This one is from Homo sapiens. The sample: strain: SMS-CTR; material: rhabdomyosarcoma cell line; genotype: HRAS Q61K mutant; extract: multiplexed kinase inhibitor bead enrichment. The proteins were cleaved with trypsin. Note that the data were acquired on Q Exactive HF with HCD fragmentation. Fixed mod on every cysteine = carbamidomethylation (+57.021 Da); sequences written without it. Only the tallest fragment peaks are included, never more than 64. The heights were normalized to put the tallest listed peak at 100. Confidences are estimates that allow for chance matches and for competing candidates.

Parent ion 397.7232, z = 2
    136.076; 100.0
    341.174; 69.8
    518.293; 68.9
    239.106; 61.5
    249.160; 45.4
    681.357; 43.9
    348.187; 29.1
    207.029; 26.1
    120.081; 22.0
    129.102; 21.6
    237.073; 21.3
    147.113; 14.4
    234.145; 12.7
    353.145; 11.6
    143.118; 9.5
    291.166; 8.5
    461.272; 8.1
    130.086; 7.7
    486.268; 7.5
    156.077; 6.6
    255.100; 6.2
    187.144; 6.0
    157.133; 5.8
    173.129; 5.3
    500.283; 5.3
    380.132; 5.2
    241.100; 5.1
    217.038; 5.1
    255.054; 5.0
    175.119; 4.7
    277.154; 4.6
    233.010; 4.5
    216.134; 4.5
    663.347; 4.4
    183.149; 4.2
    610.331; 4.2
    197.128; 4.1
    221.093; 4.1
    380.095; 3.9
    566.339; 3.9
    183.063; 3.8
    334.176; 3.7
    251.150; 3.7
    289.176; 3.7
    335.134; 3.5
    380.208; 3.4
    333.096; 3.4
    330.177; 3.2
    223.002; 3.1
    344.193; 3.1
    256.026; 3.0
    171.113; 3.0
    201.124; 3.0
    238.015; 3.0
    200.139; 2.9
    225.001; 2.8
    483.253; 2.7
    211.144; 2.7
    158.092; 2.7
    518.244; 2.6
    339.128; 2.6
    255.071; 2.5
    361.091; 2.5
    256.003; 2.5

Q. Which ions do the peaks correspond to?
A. y1 147.11 | y2 234.15 | y3 291.17 | y4 348.19 | y5 461.27 | y6 518.29 | y7 681.36 | b2 277.15 | b3 334.18 | y1-18 129.10 | y1-17 130.09 | y2-18 216.13 | y4-18 330.18 | y6-18 500.28 | y7-18 663.35 | b5-18 486.27 | a2 249.16 | int. GL-28 143.12 | int. GL 171.11 | int. YG 221.09 | Y immonium 136.08

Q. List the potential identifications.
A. LYGLGGSK (99%)

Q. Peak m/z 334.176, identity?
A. The m/z 334.176 peak is b3, meaning the first 3 residues (LYG), charge 1+.

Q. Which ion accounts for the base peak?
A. The peak at m/z 136.076 comes from Y immonium, that is, the immonium ion of tyrosine.